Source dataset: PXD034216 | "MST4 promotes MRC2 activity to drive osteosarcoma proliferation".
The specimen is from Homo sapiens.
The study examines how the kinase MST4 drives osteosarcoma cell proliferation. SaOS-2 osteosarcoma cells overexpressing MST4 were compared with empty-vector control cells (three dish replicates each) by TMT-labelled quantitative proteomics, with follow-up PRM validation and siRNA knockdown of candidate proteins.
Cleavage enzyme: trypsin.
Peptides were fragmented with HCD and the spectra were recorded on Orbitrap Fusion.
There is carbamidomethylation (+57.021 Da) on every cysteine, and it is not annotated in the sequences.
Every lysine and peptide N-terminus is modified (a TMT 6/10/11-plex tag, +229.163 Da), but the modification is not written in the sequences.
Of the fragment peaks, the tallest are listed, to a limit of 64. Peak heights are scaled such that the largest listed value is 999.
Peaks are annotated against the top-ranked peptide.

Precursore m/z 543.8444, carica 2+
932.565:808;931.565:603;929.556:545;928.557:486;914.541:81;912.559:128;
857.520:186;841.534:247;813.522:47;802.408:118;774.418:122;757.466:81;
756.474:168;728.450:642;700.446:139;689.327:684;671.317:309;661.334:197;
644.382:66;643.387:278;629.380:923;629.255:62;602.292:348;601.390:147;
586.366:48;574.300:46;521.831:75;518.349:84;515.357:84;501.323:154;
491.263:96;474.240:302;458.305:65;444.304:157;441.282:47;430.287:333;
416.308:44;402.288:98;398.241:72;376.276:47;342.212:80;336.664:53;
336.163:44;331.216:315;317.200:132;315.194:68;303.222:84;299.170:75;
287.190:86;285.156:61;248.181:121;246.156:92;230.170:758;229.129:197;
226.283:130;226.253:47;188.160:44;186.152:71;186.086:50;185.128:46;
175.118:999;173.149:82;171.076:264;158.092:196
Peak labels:
y1-NH3 158.092
y1 175.118
y2-NH3 229.129
intact tag 230.170
y2 246.156
internal GQV 285.156
internal IGQ 299.170
a1 303.222
b1 331.216
y3-NH3 342.212
internal IGQV 398.241
a2 416.308
y4-NH3 441.282
b2 444.304
y4 458.305
b3 501.323
y5 586.366
b4 629.380
y6 643.387
b5 728.450
y7 756.474
b6 841.534
b7 912.559
What it could be:
  TIGQVLAR, 99%
Mods: only the fixed ones; Molecular formula: C45[13C]4H88N13[15N]O13; Calculated monoisotopic mass: 1085.6760 Da; Explained intensity: 44%; Protein match: EKC/KEOPS complex subunit TP53RK (TP53RK, Q96S44); Observed mass: 1085.674 Da; Order taken from the database: none